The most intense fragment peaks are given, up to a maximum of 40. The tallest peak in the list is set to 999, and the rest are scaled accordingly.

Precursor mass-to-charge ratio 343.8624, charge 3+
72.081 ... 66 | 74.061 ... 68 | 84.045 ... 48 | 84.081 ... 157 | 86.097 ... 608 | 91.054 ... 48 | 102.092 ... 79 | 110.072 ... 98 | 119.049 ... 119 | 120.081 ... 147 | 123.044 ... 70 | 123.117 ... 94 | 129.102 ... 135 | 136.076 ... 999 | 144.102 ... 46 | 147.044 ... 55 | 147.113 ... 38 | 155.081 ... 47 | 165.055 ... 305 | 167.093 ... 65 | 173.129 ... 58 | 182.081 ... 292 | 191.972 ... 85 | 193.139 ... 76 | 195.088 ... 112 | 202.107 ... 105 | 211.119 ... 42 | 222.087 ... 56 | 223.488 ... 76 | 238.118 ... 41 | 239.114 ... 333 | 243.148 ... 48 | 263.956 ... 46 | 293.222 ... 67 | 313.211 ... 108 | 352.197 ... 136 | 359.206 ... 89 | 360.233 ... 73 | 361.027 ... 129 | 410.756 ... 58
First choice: THLKPGTLY
P(correct): 0.90
Close rivals: -
Mods: none | Formula: C48H76N12O13 | Precursor error: -0.1 ppm | Explained intensity: 54% | From protein: Fibronectin type III domain-containing protein 3B (FNDC3B, Q53EP0) | Taxon: Homo sapiens | Neutral mass: 1028.565 Da
Ions assigned: 182.08 [y1], 239.11 [b2], 352.20 [b3], 359.21 [b7-H2O++], 74.06 [a1], 211.12 [a2], 155.08 [internal PG], 84.08 [imm K-NH3], 86.10 [imm L/I], 110.07 [imm H], 136.08 [imm Y]

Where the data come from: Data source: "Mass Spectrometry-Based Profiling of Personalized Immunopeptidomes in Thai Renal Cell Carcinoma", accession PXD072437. Species: Homo sapiens. Sample conditions: material: kidney tumour tissue; clinical group: renal cell carcinoma; extract: HLA class I immunopeptides (W6/32 immunoprecipitation); fraction: 1. Keep in mind that nobody digested this sample with a protease before measuring it. The measurements were made on Q Exactive HF.